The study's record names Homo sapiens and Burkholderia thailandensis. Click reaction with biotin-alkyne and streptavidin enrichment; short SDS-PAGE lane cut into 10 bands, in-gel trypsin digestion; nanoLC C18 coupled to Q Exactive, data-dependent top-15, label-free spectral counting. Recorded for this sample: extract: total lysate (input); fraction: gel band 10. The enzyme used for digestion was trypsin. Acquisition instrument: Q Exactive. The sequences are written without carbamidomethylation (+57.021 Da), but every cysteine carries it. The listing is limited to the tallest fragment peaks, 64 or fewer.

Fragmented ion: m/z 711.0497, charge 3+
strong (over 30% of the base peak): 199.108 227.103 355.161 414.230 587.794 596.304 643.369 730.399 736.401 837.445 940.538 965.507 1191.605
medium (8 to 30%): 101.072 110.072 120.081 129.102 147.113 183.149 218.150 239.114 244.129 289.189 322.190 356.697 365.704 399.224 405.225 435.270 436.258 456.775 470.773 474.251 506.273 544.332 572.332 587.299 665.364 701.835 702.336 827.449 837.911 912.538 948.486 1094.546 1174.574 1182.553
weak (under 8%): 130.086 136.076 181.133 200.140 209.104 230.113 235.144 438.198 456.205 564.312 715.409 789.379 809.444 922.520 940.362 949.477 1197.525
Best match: IAHIHASPIPEQTATQFAAK
Posterior probability: 0.99
Modifications: none; Elemental formula: C96H151N27O28; Precursor mass error: +2.4 ppm; Matched intensity: 83%; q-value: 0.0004; From protein: SnoaL-like domain protein (C7S16_2796, A0AAW9D1E6); Location: 120-139; Protein's organism: Burkholderia thailandensis; Measured neutral mass: 2130.127 Da; Residues the ladder does not order: I1-H3
Fragment matches: 940.538 = b9, 596.304 = y11^2+, 414.230 = b8^2+, 1191.605 = y11, 227.103 = int PE, 730.399 = b7, 837.445 = y8, 355.161 = int PEQ, 199.108 = int PE-28, 965.507 = y9, 736.401 = y7, 587.794 = y11-17^2+, 643.369 = b6, 665.364 = y6, 110.072 = imm. H, 1094.546 = y10, 365.704 = b7^2+, 322.190 = b3, 948.486 = y9-17, 587.299 = y11-18^2+, 147.113 = y1, 356.697 = b7-18^2+, 436.258 = y4, 912.538 = a9, 572.332 = b5, 405.225 = b8-18^2+, 129.102 = y1-18, 470.773 = b9^2+, 435.270 = b4, 289.189 = y3, 218.150 = y2, 101.072 = imm. Q, 827.449 = b8, 120.081 = imm. F, 474.251 = y9-18^2+, 1174.574 = y11-17, 130.086 = y1-17, 564.312 = y5, 230.113 = int QT, 809.444 = b8-18, 209.104 = int AH, 922.520 = b9-18, 200.140 = y2-18